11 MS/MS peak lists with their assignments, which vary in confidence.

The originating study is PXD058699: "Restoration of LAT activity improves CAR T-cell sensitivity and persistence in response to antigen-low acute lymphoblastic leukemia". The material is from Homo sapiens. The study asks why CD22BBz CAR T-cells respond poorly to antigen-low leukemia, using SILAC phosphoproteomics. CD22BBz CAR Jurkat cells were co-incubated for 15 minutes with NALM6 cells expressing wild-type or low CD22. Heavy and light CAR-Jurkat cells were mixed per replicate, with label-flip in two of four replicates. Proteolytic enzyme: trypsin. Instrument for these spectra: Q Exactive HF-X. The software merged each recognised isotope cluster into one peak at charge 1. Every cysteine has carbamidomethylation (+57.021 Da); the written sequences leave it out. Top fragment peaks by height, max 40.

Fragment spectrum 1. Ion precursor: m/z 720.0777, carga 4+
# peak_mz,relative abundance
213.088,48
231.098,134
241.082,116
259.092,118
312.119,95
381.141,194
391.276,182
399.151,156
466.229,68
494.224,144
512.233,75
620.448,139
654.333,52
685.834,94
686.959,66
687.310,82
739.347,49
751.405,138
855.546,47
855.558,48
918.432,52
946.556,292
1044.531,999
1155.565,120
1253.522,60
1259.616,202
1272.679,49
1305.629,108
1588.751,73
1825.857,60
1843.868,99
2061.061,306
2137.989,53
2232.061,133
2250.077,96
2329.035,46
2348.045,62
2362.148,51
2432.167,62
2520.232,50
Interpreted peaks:
391.276	y3
620.448	y5
1044.531	y8
1259.616	y10
1588.751	y13
1843.868	y16
2348.045	y20
259.092	b2
946.556	y8-H3PO4
1155.565	y9-NH3
685.834	y11-NH3++
1825.857	y16-H2O
2250.077	y20-H3PO4
241.082	b2-H2O
312.119	b3-H2O
399.151	b4-H2O
512.233	b5-H2O
231.098	a2
Possible sequences:
- EEASLLSHS(ph)PGTSNQSQPCS(ph)PK(+4)PIR(+6) (50%)
- EEASLLS(ph)HSPGTSNQSQPCS(ph)PK(+4)PIR(+6) (15%)
- EEASLLSHSPGTS(ph)NQSQPCS(ph)PK(+4)PIR(+6) (10%)
- EEASLLSHSPGT(ph)SNQSQPCS(ph)PK(+4)PIR(+6) (10%)
- something unlisted (15%)
These differ only in where the modification sits.

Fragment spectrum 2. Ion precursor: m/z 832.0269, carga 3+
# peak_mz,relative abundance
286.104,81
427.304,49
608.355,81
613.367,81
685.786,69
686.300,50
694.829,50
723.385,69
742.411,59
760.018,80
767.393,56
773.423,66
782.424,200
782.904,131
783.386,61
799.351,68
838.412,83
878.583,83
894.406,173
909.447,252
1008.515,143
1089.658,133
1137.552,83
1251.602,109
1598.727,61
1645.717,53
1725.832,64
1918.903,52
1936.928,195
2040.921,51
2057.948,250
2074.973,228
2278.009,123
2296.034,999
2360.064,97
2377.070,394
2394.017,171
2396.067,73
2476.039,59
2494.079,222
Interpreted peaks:
608.355	y5
723.385	y6
838.412	y7
909.447	y8
1008.515	y9
1137.552	y10
1251.602	y11
694.829	y12++
1725.832	y15
1936.928	y17
1918.903	y17-H2O
286.104	b3-H2O
2494.079	precursor
Possible sequences:
- SSESS(ph)PNHSLHNEVADDSQLEK(+4) (35%)
- S(ph)SESSPNHSLHNEVADDSQLEK(+4) (30%)
- SS(ph)ESSPNHSLHNEVADDSQLEK(+4) (15%)
- SSES(ph)SPNHSLHNEVADDSQLEK(+4) (10%)
These differ only in where the modification sits.
Protein match: Kinase D-interacting substrate of 220 kDa (KIDINS220, Q9ULH0); Species: Homo sapiens

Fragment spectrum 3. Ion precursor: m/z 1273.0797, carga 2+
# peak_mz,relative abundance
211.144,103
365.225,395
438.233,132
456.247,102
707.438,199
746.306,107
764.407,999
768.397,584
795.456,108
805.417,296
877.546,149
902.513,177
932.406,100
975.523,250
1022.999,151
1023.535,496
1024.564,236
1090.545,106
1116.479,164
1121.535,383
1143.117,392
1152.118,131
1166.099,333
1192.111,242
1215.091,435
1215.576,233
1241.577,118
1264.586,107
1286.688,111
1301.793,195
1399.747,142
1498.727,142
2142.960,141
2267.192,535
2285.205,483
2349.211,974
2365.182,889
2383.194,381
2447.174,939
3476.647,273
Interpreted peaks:
365.225	y3
805.417	y6
975.523	y8
1090.545	y9
1399.747	y12
707.438	y6-H3PO4
877.546	y8-H3PO4
1301.793	y12-H3PO4
902.513	y17-H3PO4++
1264.586	precursor-NH3++
Possible sequences:
- AGM(ox)S(ph)SNQSISSPVLDAVPR(+6)T(ph)PSR(+6) (40%)
- AGM(ox)SS(ph)NQSISSPVLDAVPR(+6)T(ph)PSR(+6) (30%)
- AGM(ox)SSNQSISS(ph)PVLDAVPR(+6)T(ph)PSR(+6) (15%)
- something unlisted (15%)
These differ only in where the modification sits.
Protein match: Serine/arginine repetitive matrix protein 2 (SRRM2, Q9UQ35); Species: Homo sapiens

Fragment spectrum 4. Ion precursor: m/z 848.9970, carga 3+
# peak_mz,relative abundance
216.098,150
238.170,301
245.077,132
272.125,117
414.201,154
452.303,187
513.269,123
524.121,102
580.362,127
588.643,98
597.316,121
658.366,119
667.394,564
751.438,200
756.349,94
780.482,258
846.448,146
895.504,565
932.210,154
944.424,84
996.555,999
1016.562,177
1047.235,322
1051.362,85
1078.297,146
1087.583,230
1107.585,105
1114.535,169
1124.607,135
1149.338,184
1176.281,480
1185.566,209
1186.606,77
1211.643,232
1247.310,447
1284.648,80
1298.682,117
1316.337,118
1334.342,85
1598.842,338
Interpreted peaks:
238.170	y2
452.303	y4
580.362	y5
667.394	y6
780.482	y7
895.504	y8
996.555	y9
1124.607	y10
1211.643	y11
1298.682	y12
932.210	b7
1047.235	b8
524.121	b8++
1176.281	b9
588.643	b9++
1247.310	b10
1334.342	b11
1107.585	y10-NH3
597.316	y11-H2O++
1078.297	b9-H3PO4
1149.338	b10-H3PO4
1316.337	b11-H2O
216.098	internal-SQ
245.077	internal-ED
Possible sequences:
- DSHS(ph)S(ph)EEDEASSQTDLSQTISK(+4) (40%)
- DS(ph)HSS(ph)EEDEASSQTDLSQTISK(+4) (30%)
- DS(ph)HS(ph)SEEDEASSQTDLSQTISK(+4) (30%)
These differ only in where the modification sits.
Protein match: Torsin-1A-interacting protein 1 (TOR1AIP1, Q5JTV8); Species: Homo sapiens

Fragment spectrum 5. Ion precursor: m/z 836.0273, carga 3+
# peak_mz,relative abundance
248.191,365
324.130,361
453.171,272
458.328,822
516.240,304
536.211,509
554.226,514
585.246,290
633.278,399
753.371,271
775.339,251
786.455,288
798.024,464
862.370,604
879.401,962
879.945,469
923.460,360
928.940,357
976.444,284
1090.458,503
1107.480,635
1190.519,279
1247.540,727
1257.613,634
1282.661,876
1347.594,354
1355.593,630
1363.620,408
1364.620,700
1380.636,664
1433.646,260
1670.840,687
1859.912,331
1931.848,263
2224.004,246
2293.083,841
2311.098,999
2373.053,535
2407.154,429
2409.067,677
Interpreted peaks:
879.401	b8
976.444	b9
1107.480	b10
633.278	b12++
1364.620	b13
775.339	b7-NH3
862.370	b8-NH3
1090.458	b10-NH3
1190.519	b11-H2O
1247.540	b12-H2O
1347.594	b13-NH3
Possible sequences:
- QGADR(+6)EESPMTGVCVQQS(ph)PVASS (40%)
- QGADR(+6)EESPMTGVCVQQSPVASS(ph) (15%)
- something unlisted (45%)
These differ only in where the modification sits.

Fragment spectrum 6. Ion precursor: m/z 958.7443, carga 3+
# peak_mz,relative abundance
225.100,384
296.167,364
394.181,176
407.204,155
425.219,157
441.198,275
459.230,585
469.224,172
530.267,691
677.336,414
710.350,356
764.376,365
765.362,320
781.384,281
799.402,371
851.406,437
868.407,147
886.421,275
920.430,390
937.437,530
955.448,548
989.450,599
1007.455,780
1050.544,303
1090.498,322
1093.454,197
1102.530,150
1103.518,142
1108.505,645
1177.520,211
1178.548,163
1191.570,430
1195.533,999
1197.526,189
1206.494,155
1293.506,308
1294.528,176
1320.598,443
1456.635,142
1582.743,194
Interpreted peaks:
296.167	y2
459.230	y3
530.267	y4
677.336	y5
764.376	y6
851.406	y7
1206.494	y10
1293.506	y11
225.100	b2
425.219	b4
799.402	b8
886.421	b9
1191.570	b12
1320.598	b13
920.430	y8-H3PO4
1007.455	y9-H3PO4
1108.505	y10-H3PO4
1195.533	y11-H3PO4
1456.635	y13-H3PO4
989.450	y18-H3PO4++
407.204	b4-H2O
710.350	b7-H2O
781.384	b8-H2O
868.407	b9-H2O
955.448	b10-H2O
1102.530	b11-H2O
Possible sequences:
- SHTVTTTASSFAENFSTSS(ph)SSFAYDR(+6) (90%)
Matched intensity: 76%; Bonds covered: 14 of 25; Protein match: CKLF-like MARVEL transmembrane domain-containing protein 8 (CMTM8, Q8IZV2); Species: Homo sapiens; Stretches of unproven order: S1-H2, T3-V4, T5-A8, S10-A12, N14-F15, T17-S19, D25-R26

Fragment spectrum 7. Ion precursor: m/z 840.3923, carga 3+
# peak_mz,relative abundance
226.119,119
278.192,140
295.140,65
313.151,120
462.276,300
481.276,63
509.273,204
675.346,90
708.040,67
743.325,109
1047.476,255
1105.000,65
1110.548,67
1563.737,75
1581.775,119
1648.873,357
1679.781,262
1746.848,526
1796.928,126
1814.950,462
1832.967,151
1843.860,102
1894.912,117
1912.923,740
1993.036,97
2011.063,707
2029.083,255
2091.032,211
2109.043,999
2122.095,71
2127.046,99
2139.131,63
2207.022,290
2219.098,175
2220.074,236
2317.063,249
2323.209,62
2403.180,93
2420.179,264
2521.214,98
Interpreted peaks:
278.192	y2
462.276	y4
1047.476	y9
1746.848	y15
2207.022	y19
313.151	b3
509.273	b5
1648.873	y15-H3PO4
1912.923	y17-H3PO4
2109.043	y19-H3PO4
2317.063	y20-H2O
295.140	b3-H2O
675.346	b7-H3PO4
481.276	a5
226.119	internal-PQ
Possible sequences:
- SPQPVPS(ph)PR(+6)PQSQPPHSS(ph)PSPR(+6) (60%)
- SPQPVPS(ph)PR(+6)PQSQPPHS(ph)SPSPR(+6) (25%)
- something unlisted (15%)
These differ only in where the modification sits.
Protein match: Histone acetyltransferase p300 (EP300, Q09472); Species: Homo sapiens

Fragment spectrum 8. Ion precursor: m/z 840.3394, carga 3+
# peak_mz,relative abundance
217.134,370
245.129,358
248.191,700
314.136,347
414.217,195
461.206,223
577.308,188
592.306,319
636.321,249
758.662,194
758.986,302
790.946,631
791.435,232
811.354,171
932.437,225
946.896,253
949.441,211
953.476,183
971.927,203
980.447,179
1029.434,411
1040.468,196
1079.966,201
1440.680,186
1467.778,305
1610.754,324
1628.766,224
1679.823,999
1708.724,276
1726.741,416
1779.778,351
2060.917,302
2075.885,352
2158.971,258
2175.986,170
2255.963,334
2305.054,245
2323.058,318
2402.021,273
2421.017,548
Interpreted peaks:
248.191	y2
949.441	y8
245.129	b2
461.206	b4
932.437	y8-NH3
1726.741	y15-H3PO4
2075.885	y18-H3PO4
946.896	b17-H3PO4++
217.134	a2
314.136	internal-PTD
Possible sequences:
- FPTDYASTS(ph)EDEFGSNR(+6)NS(ph)PK(+4) (35%)
- FPTDYAST(ph)SEDEFGSNR(+6)NS(ph)PK(+4) (15%)
- FPTDYAS(ph)TSEDEFGSNR(+6)NS(ph)PK(+4) (10%)
- FPTDYASTSEDEFGS(ph)NR(+6)NS(ph)PK(+4) (10%)
- something unlisted (30%)
These differ only in where the modification sits.

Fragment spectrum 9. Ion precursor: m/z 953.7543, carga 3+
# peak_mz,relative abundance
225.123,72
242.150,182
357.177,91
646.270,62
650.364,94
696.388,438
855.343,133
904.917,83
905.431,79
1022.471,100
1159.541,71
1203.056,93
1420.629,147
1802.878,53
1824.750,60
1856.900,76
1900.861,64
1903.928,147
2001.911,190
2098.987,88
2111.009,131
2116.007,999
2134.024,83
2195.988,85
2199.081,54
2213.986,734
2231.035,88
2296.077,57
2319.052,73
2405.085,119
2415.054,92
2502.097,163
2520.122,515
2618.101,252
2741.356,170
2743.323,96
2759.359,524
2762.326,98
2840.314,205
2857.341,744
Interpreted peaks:
696.388	y6
1900.861	y17
2001.911	y18
2213.986	y20
2618.101	y24
242.150	b2
357.177	b3
646.270	b6
1802.878	y17-H3PO4
1903.928	y18-H3PO4
2116.007	y20-H3PO4
2195.988	y20-H2O
2231.035	y21-H3PO4
1159.541	y22-H3PO4++
2405.085	y23-H3PO4
1203.056	y23-H3PO4++
2520.122	y24-H3PO4
225.123	b2-NH3
Possible sequences:
- LQDSSDPDTGSEEEGSSR(+6)LS(ph)PPHSPR(+6) (60%)
- LQDSSDPDTGSEEEGSS(ph)R(+6)LSPPHSPR(+6) (10%)
- LQDSSDPDTGSEEEGS(ph)SR(+6)LSPPHSPR(+6) (10%)
- LQDSSDPDTGS(ph)EEEGSSR(+6)LSPPHSPR(+6) (5%)
- something unlisted (15%)
These differ only in where the modification sits.
Protein match: Rho guanine nucleotide exchange factor 2 (ARHGEF2, Q92974); Species: Homo sapiens

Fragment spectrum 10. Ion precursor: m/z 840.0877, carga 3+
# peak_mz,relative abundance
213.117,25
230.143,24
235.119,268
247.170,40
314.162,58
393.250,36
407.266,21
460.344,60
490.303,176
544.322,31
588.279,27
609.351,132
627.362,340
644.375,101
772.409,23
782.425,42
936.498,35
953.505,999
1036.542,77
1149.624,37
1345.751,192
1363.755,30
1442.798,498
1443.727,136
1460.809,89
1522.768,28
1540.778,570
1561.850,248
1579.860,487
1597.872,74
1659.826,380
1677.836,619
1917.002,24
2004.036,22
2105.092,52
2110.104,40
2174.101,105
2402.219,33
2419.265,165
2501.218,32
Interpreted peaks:
460.344	y4
1917.002	y18
2004.036	y19
2105.092	y20
247.170	b2
2174.101	y21-H3PO4
230.143	b2-NH3
Possible sequences:
- NK(+4)S(ph)TSSAM(ox)SGSHQDLSVIQPIVK(+4) (25%)
- NK(+4)STSSAM(ox)SGSHQDLS(ph)VIQPIVK(+4) (15%)
- NK(+4)ST(ph)SSAM(ox)SGSHQDLSVIQPIVK(+4) (5%)
- something unlisted (55%)
These differ only in where the modification sits.

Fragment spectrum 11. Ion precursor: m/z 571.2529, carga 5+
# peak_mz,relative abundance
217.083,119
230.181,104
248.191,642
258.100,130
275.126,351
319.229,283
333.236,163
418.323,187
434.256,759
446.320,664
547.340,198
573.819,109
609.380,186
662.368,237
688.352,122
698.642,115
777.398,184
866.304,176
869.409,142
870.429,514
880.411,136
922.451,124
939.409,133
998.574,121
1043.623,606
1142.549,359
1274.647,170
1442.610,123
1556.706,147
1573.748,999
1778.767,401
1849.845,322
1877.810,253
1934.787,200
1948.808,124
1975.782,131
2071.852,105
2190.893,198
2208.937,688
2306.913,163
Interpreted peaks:
248.191	y2
319.229	y3
434.256	y4
547.340	y5
662.368	y6
777.398	y7
275.126	b2
2190.893	b18
230.181	y2-H2O
866.304	b7-H2O
1778.767	b15-NH3
Possible sequences:
- HHYDSDEK(+4)SETR(+6)ENGVT(ph)DDLDAPK(+4) (35%)
- HHYDS(ph)DEK(+4)SETR(+6)ENGVTDDLDAPK(+4) (30%)
- HHYDSDEK(+4)S(ph)ETR(+6)ENGVTDDLDAPK(+4) (15%)
- HHYDSDEK(+4)SET(ph)R(+6)ENGVTDDLDAPK(+4) (5%)
These differ only in where the modification sits.
Protein match: ATP-dependent RNA helicase DDX50 (DDX50, Q9BQ39); Species: Homo sapiens